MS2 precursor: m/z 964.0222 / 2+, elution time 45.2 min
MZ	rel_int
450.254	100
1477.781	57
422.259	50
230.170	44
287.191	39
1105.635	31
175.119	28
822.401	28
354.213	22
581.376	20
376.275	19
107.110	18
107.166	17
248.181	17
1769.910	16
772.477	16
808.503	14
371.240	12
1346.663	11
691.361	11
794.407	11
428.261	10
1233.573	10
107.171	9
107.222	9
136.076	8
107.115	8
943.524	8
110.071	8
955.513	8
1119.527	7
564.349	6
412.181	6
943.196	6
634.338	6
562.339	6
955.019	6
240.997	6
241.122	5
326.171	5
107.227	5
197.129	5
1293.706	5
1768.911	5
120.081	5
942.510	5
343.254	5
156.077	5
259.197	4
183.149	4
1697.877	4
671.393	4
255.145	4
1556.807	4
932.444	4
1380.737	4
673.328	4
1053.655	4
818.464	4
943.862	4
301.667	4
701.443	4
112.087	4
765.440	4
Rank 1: (+229.16)-GYPSGMPAENIPLPVR
Estimated confidence: 99%
Formula: C84[13C]4H140N21[15N]O24S | Calculated monoisotopic mass: 1926.0236 Da | Mass error: +3.2 ppm | Explained intensity: 69% | Bonds covered: 11 of 15 | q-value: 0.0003 | Taxon: Oceanidesulfovibrio marinus | Order taken from the database: P7-E9, P12-L13, P14-V15
Assigned peaks:
112.09,immonium R-NH3
136.08,immonium Y
175.12,y1
197.13,int. PV
230.17,whole tag
259.20,a1
287.19,b1
354.21,y3-NH3
371.24,y3
412.18,int. PAEN
422.26,a2
450.25,b2
564.35,y5-NH3
581.38,y5
634.34,b4
691.36,b5
794.41,a6
808.50,y7
822.40,b6
955.02,precursor-H2O++
955.51,precursor-NH3++
1105.64,y10
1119.53,b9
1233.57,b10
1293.71,y12
1346.66,b11
1380.74,y13
1477.78,y14
1556.81,b13

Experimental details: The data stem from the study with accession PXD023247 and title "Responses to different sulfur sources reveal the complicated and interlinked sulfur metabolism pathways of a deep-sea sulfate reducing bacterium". The sample material stems from Oceanidesulfovibrio marinus. Conditions of this sample: run type: fraction series; strain: CS1; material: cells. The enzyme used for digestion was trypsin. How were the spectra acquired? On Q Exactive Plus, using HCD.